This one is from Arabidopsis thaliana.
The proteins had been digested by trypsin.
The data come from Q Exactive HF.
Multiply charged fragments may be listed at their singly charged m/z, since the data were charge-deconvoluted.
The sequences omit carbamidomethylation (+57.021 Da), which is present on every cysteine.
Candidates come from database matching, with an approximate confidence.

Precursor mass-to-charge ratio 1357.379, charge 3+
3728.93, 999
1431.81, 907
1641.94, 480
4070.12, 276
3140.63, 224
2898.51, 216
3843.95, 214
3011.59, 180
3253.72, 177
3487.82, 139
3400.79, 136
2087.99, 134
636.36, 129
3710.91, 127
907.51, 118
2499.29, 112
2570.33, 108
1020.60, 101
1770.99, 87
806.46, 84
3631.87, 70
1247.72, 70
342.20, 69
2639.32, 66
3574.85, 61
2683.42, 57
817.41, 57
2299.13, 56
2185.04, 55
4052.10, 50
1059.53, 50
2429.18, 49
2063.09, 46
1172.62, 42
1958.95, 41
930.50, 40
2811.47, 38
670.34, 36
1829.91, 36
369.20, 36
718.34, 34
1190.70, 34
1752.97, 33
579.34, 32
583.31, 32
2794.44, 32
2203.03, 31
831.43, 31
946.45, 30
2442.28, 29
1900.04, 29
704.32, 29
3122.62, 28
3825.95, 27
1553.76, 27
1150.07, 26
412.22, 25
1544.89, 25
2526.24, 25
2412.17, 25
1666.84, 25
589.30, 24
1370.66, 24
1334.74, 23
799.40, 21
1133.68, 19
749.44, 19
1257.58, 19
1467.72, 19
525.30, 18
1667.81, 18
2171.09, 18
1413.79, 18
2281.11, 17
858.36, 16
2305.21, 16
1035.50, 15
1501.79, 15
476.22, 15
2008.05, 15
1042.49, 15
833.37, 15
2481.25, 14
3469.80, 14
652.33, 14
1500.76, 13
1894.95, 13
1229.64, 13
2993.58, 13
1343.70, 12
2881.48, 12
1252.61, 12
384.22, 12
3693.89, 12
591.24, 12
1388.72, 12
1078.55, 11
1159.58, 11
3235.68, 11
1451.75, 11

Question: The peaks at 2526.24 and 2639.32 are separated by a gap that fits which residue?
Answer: The difference is 113.08, which corresponds to leucine or isoleucine (L/I), residue mass 113.08.

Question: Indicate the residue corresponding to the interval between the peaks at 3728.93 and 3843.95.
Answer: Spacing 115.02 -> aspartate (D), residue mass 115.03.

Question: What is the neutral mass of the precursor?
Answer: In daltons, 4069.115, from (m/z − 1.00728) × 3.

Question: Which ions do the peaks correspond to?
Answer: 342.20 b3, 369.20 y3, 412.22 internal PSGGI, 476.22 internal PGSSF, 525.30 internal PSGGII, 579.34 y5, 583.31 b6, 589.30 internal PGSSFL, 636.36 y6, 652.33 b7-H2O, 670.34 b7, 749.44 y7, 799.40 b8-H2O, 806.46 y8, 817.41 b8, 907.51 y9, 930.50 b9, 1020.60 y10, 1059.53 b10, 1133.68 y11, 1172.62 b11, 1190.70 y12, 1247.72 y13, 1334.74 y14, 1413.79 y15-H2O, 1431.81 y15, 1544.89 y16, 1641.94 y17, 1752.97 y18-H2O, 1770.99 y18, 1894.95 b18, 1900.04 y19, 2008.05 b19, 2063.09 y20, 2171.09 b20, 2305.21 y22, 2412.17 b22-NH3, 2429.18 b22, 2442.28 y23, 2499.29 y24, 2526.24 b23, 2570.33 y25, 2639.32 b24, 2683.42 y26, 2794.44 y27-NH3, 2811.47 y27, 2881.48 y28-NH3, 2898.51 y28, 2993.58 y29-H2O, 3011.59 y29, 3122.62 y30-H2O, 3140.63 y30, 3235.68 y31-H2O, 3253.72 y31, 3400.79 y32, 3469.80 y33-H2O, 3487.82 y33, 3574.85 y34, 3631.87 y35, 3710.91 y36-H2O, 3728.93 y36, 3825.95 y37-H2O, 3843.95 y37, 4070.12 p

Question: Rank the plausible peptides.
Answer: LLDPGSSFLELSQLAGHELYEEPLPSGGIITGIGPIHGR, secure

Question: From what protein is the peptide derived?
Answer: Methylcrotonoyl-CoA carboxylase beta chain, mitochondrial (MCCB, Q9LDD8), residues 109 to 147.

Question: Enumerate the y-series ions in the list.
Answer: y3, y5, y6, y7, y8, y9, y10, y11, y12, y13, y14, y15, y16, y17, y18, y19, y20, y22, y23, y24, y25, y26, y27, y28, y29, y30, y31, y32, y33, y34, y35, y36 and y37.